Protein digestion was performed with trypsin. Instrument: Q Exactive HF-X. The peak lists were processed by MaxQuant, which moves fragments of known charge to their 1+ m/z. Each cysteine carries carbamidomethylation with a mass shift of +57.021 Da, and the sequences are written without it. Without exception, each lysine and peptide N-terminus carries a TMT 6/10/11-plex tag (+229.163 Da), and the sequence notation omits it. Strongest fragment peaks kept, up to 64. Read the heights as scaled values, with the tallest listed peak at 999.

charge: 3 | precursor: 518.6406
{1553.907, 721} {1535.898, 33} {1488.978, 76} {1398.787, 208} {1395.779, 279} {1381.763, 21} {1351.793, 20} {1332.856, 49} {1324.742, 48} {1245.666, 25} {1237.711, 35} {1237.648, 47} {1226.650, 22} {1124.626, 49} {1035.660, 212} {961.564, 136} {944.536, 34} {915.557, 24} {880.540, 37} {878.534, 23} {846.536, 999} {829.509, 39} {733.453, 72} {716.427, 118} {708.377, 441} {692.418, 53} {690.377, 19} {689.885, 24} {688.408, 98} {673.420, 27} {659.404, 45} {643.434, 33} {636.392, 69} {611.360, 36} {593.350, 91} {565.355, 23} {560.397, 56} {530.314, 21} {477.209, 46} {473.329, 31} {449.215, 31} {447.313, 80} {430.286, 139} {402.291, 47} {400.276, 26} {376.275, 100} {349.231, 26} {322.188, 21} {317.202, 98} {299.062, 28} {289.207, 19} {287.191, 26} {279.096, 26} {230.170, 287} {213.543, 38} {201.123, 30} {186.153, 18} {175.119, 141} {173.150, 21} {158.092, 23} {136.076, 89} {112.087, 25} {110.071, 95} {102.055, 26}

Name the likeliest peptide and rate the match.
1) SLYN(+0.98)LGGSKR (confidence 99%)

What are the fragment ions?
846.536 is y6 | 1553.907 is prec | 708.377 is b4 | 230.170 is cleaved tag | 175.119 is y1 | 430.286 is b2 | 961.564 is y7 | 716.427 is y5-NH3 | 317.202 is b1 | 593.350 is b3 | 136.076 is Y immonium | 733.453 is y5 | 1124.626 is y8 | 402.291 is a2 | 659.404 is y4-NH3 | 829.509 is y6-NH3 | 1237.711 is y9 | 944.536 is y7-NH3 | 279.096 is internal YN(+0.98) | 112.087 is R-NH3 immonium | 158.092 is y1-NH3 | 565.355 is a3 | 289.207 is a1

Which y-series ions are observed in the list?
y1, y5, y6, y7, y8 and y9.

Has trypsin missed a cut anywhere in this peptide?
After K9; 1 in total.

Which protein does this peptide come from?
Keratin, type II cytoskeletal 5 (KRT5, P13647), residues 64 to 73.

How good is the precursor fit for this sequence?
The deviation from the calculated m/z of 518.6399 is +1.3 ppm.